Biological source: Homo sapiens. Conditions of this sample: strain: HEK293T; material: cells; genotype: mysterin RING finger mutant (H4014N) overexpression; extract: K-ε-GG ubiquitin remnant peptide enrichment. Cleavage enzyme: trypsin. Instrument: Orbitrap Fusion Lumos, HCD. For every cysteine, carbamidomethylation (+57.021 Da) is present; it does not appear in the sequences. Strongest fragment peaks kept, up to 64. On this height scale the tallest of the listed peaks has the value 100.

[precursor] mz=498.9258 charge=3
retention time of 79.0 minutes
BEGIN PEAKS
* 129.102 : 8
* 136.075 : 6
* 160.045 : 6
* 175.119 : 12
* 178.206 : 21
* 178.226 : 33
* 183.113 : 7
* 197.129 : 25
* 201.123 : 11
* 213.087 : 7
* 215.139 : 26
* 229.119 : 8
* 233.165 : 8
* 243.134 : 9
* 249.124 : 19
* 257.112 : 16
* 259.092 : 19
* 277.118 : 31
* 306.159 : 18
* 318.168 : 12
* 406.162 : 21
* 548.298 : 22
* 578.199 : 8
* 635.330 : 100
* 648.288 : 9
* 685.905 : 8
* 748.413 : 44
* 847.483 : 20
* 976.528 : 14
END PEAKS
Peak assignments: y1 175.119, IS-H2O internal 183.113, IS internal 201.123, a2 215.139, EV internal 229.119, b2 243.134, FE-CO internal 249.124, EE internal 259.092, FE internal 277.118, y2 306.159, y4++ 318.168, FEE internal 406.162, y3 548.298, y4 635.330, b5 648.288, y5 748.413, y6 847.483, y7 976.528
Best hit: ELFEEVISK(+114.04)MR (99%)
Elemental formula: C65H107N17O21S | Monoisotopic mass: 1493.7548 Da | Precursor mass error: +0.5 ppm | Source protein: Ubiquitin conjugation factor E4 B (UBE4B, O95155) | Measured neutral mass: 1493.756 Da | Order taken from the database: E1-L2, F3-E4